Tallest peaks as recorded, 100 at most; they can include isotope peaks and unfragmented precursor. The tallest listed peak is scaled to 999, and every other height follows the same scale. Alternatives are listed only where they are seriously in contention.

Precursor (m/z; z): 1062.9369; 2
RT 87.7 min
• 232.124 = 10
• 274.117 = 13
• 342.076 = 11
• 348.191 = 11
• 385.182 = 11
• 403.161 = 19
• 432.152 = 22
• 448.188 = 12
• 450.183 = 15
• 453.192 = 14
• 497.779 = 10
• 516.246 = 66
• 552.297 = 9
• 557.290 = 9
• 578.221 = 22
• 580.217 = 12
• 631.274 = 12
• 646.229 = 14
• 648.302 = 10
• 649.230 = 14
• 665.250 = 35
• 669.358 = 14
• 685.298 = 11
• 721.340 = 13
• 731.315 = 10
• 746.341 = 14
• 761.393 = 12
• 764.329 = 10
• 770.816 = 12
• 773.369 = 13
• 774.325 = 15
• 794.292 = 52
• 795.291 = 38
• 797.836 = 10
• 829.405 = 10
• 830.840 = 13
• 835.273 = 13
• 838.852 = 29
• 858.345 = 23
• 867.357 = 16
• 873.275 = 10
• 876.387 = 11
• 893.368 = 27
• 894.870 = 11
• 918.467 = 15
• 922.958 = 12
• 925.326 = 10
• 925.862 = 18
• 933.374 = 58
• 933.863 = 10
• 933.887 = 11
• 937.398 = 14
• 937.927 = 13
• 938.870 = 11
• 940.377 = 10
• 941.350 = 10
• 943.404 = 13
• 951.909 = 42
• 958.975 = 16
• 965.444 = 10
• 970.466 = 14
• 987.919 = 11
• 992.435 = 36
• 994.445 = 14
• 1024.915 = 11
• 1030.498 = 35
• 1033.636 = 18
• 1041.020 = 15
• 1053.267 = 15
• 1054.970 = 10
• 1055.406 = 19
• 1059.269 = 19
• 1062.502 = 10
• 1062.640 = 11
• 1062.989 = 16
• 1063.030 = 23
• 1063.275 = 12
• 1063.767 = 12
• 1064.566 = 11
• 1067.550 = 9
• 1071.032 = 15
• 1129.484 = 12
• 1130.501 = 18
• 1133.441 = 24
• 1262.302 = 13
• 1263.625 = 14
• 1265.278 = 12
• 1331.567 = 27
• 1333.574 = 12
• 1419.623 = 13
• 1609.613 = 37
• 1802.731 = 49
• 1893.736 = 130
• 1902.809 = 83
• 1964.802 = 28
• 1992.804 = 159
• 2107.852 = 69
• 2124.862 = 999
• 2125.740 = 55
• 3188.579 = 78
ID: C[Carbamidomethyl]LEIDDFVHAMESEGC[Carbamidomethyl]VN (near certain, 99%)
Elemental formula: C87H133N23O33S3; Error: -0.3 ppm; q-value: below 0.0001; Residues the ladder does not order: D6-F7
Assigned peaks: 232.124 = y_2+; 274.117 = b_2+; 403.161 = b_3+; 432.152 = y_4-NH3+; 516.246 = b_4+; 578.221 = y_5+; 631.274 = b_5+; 665.250 = y_6+; 774.325 = b_13++; 794.292 = y_7+; 795.291 = y_7+ M+1; 838.852 = b_14++; 858.345 = b_15-H2O++; 867.357 = b_15++; 893.368 = b_7+; 925.326 = y_8+; 992.435 = b_8+; 1129.484 = b_9+; 1133.441 = y_10+; 1331.567 = b_11+; 1609.613 = y_14+; 1893.736 = b_16+; 1964.802 = y_17+; 1992.804 = b_17+; 2124.862 = precursor+

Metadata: Digest: trypsin. Data were collected on timsTOF Pro.